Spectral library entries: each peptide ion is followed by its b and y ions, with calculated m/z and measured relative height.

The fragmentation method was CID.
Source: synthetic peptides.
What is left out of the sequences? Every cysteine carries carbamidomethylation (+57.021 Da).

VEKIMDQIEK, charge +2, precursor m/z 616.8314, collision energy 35
{229.118, 5} (b2)
{276.155, 4} (y2)
{357.213, 9} (b3)
{358.686, 2} (b6++)
{389.239, 4} (y3)
{470.297, 34} (b4)
{502.776, 100} (y8++)
{517.298, 80} (y4)
{567.297, 15} (y9++)
{601.338, 10} (b5)
{632.325, 15} (y5)
{716.365, 83} (b6)
{763.365, 70} (y6)
{844.423, 3} (b7)
{876.450, 67} (y7)
{957.507, 6} (b8)
{1004.544, 19} (y8)
{1086.550, 12} (b9)

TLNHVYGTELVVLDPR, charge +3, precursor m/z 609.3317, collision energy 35
{215.139, 2} (b2)
{272.172, 57} (y2)
{300.179, 2} (y5++)
{349.713, 4} (y6++)
{387.199, 32} (y3)
{406.255, 2} (y7++)
{500.283, 43} (y4)
{508.246, 10} (b9++)
{549.811, 3} (y10++)
{565.309, 56} (b5)
{599.351, 69} (y5)
{614.322, 19} (b11++)
{663.856, 100} (b12++)
{698.420, 18} (y6)
{720.398, 88} (b13++)
{728.373, 3} (b6)
{749.407, 1} (y13++)
{777.912, 51} (b14++)
{806.428, 26} (y14++)
{811.504, 2} (y7)
{826.438, 1} (b15++)
{886.442, 2} (b8)
{1015.484, 7} (b9)
{1128.568, 9} (b10)
{1227.637, 4} (b11)

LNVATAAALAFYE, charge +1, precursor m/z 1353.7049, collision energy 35
{499.287, 2} (b5)
{570.325, 2} (b6)
{641.362, 3} (b7)
{712.399, 10} (b8)
{713.350, 3} (y6)
{784.388, 4} (y7)
{825.483, 21} (b9)
{855.425, 1} (y8)
{896.520, 49} (b10)
{956.472, 2} (y9)
{1027.510, 5} (y10)
{1043.588, 92} (b11)
{1206.652, 100} (b12)

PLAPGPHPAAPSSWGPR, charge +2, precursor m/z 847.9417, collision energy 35
{630.318, 3} (y12++)
{658.828, 1} (y13++)
{670.367, 7} (b7)
{707.355, 100} (y14++)
{742.873, 20} (y15++)
{786.389, 8} (y7)
{799.415, 4} (y16++)
{838.457, 2} (b9)
{857.426, 2} (y8)
{909.494, 3} (b10)
{928.464, 2} (y9)
{1025.516, 27} (y10)
{1259.628, 3} (y12)
{1316.649, 1} (y13)
{1413.702, 3} (y14)

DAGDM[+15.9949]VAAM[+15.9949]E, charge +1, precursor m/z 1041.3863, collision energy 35
{359.120, 2} (b4)
{366.133, 4} (y3)
{437.170, 4} (y4)
{506.155, 1} (b5)
{605.224, 10} (b6)
{676.261, 28} (b7)
{683.274, 11} (y6)
{747.298, 61} (b8)
{798.301, 4} (y7)
{894.333, 100} (b9)
{926.359, 2} (y9)

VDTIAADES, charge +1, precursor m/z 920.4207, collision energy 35
{316.150, 2} (b3)
{429.234, 3} (b4)
{492.194, 10} (y5)
{500.271, 10} (b5)
{571.309, 16} (b6)
{605.278, 4} (y6)
{686.336, 28} (b7)
{706.325, 4} (y7)
{815.378, 100} (b8)

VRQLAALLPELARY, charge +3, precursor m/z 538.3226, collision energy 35
{182.081, 7} (y1)
{284.682, 1} (b5++)
{338.182, 4} (y2)
{374.703, 100} (y6++)
{376.742, 20} (b7++)
{384.235, 2} (b3)
{409.219, 7} (y3)
{431.245, 10} (y7++)
{433.285, 100} (b8++)
{481.811, 8} (b9++)
{487.787, 2} (y8++)
{497.319, 2} (b4)
{522.303, 4} (y4)
{523.306, 6} (y9++)
{546.332, 3} (b10++)
{568.357, 2} (b5)
{602.874, 15} (b11++)
{638.393, 10} (b12++)
{639.394, 4} (b6)
{651.346, 5} (y5)
{716.443, 84} (b13++)
{748.399, 97} (y6)
{752.478, 20} (b7)
{757.446, 2} (y13++)
{861.483, 2} (y7)
{865.562, 35} (b8)

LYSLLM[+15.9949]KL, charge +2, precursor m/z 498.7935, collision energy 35
{260.197, 4} (y2)
{277.155, 30} (b2)
{364.187, 7} (b3)
{407.232, 9} (y3)
{433.246, 16} (b7++)
{442.252, 4} (y7++)
{477.271, 3} (b4)
{520.316, 16} (y4)
{590.355, 4} (b5)
{633.400, 9} (y5)
{720.432, 100} (y6)
{737.390, 5} (b6)
{865.485, 8} (b7)
{883.496, 5} (y7)

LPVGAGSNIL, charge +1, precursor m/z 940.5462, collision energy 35
{438.271, 8} (b5)
{495.293, 6} (b6)
{574.320, 2} (y6)
{582.325, 7} (b7)
{631.341, 23} (y7)
{696.367, 29} (b8)
{730.409, 6} (y8)
{809.452, 100} (b9)
{827.462, 23} (y9)

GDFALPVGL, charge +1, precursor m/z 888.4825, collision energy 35
{385.245, 100} (y4)
{391.161, 2} (b4)
{498.329, 7} (y5)
{504.245, 16} (b5)
{569.366, 1} (y6)
{601.298, 2} (b6)
{700.366, 26} (b7)
{716.434, 2} (y7)
{757.388, 15} (b8)

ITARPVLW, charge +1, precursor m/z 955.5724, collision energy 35
{318.181, 15} (y2)
{442.277, 97} (b4)
{514.302, 41} (y4)
{539.330, 2} (b5)
{638.398, 25} (b6)
{670.404, 8} (y5)
{741.441, 16} (y6)
{751.482, 100} (b7)
{842.488, 2} (y7)